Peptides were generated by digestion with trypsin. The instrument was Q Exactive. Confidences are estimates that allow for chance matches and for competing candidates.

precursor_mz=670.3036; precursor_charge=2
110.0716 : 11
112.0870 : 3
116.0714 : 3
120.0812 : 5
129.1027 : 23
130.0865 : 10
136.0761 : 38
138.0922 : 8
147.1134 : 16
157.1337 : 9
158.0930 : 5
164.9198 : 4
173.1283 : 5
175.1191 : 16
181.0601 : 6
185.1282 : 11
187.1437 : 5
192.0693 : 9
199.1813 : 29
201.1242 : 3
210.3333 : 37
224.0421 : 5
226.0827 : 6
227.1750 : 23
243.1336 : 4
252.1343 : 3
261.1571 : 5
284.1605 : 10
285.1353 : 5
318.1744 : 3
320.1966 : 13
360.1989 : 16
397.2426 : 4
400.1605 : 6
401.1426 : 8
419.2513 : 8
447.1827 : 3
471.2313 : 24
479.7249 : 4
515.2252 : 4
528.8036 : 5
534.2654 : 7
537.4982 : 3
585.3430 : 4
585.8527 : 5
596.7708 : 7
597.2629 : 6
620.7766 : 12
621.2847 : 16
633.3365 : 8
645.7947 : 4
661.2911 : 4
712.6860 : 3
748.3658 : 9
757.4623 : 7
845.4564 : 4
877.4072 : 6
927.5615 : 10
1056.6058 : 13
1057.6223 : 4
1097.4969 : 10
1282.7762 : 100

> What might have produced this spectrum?
QNGYEDVDIMR
Probability: 0.99
Competing matches: none found

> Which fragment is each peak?
112.0870: imm R-NH3, 136.0761: imm Y, 158.0930: y1-NH3, 175.1191: y1, 226.0827: b2-NH3, 419.2513: y3, 534.2654: y4, 597.2629: y10-H2O 2+, 633.3365: y5, 661.2911: p-H2O 2+, 748.3658: y6, 877.4072: y7, 1097.4969: y9